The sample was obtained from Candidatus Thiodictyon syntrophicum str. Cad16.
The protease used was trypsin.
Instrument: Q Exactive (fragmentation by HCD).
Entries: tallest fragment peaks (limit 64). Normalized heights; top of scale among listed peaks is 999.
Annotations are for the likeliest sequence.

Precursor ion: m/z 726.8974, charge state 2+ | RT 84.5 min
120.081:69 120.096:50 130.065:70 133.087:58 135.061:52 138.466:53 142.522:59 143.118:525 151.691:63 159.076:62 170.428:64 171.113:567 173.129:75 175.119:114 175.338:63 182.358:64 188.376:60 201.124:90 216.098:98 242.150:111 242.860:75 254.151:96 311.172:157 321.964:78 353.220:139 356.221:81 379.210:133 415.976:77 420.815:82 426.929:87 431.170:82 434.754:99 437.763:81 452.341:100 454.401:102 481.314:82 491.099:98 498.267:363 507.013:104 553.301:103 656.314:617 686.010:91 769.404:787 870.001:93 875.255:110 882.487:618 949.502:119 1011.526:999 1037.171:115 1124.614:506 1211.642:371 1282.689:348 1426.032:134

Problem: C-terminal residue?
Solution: Arginine (R).

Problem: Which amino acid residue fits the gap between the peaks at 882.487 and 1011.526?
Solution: The spacing comes out at 129.039. That corresponds to glutamate (E), residue mass 129.043.

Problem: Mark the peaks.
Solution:
F immonium 120.081
a2+ 143.118
int. AS 159.076
b2+ 171.113
int. SL-CO 173.129
y1+ 175.119
int. SL 201.124
b3+ 242.150
b4-H2O+ 311.172
int. LEL 356.221
y3+ 379.210
b6-H2O+ 553.301
y5+ 656.314
y6+ 769.404
y7+ 882.487
y8+ 1011.526
y9+ 1124.614
y10+ 1211.642
y11+ 1282.689

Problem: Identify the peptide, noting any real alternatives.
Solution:
1. AVASLELLNYGFR, almost certain, 99%

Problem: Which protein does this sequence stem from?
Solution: serine-type D-Ala-D-Ala carboxypeptidase (THSYN_23290, A0A2K8UEQ8), residues 312 to 324.